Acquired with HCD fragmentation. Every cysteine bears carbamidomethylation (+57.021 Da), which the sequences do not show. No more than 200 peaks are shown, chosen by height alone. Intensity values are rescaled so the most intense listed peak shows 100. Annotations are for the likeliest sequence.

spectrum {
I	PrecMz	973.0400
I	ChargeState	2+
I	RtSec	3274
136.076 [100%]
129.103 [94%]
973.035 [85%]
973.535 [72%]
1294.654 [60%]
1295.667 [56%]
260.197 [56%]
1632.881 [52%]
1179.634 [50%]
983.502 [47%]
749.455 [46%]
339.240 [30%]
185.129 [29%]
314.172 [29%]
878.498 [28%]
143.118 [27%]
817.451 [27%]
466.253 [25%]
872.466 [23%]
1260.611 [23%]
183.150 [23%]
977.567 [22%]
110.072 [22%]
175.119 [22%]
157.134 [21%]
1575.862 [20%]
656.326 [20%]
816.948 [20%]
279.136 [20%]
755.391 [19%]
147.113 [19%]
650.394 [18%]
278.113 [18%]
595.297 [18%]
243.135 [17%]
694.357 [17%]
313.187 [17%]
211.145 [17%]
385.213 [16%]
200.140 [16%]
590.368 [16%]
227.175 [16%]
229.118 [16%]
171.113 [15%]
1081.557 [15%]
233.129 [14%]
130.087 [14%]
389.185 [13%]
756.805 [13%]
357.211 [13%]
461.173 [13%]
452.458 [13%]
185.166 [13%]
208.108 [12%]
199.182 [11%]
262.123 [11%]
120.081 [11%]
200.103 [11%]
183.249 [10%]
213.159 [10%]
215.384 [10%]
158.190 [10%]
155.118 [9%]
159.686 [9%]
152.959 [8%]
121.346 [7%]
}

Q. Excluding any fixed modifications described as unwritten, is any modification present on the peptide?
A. No, there is none to report.

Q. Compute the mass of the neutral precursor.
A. 1944.065 Da; that is (m/z − 1.00728) times 2.

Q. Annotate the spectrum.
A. 147.113 is y1 +K | 260.197 is y2 +I | 650.394 is y5 +YNI | 749.455 is y6 +V | 878.498 is y7 +E | 977.567 is y8 +V | 1179.634 is y10 +SD | 1294.654 is y11 +D | 1632.881 is y14 +PLK | 816.948 is y14^2+ | 185.129 is b2 +LA | 313.187 is b3 +Q | 129.103 is y1-H2O | 130.087 is y1-NH3 | 872.466 is y15-NH3^2+ | 157.134 is a2 | 973.035 is precursor^2+ | 339.240 is int. PLK | 357.211 is int. LKD | 656.326 is int. PLKDSD | 136.076 is Imm-Y | 817.451 is y14^2+ 13C | 973.535 is precursor^2+ 13C | 1295.667 is y11 13C

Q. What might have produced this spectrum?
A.
1) LAQPLKDSDVEVYNIIK (confidence 99%)

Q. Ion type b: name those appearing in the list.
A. b2 and b3.

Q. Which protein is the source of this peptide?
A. Serine hydroxymethyltransferase, cytosolic (SHMT1, P34896), residues 22 to 38.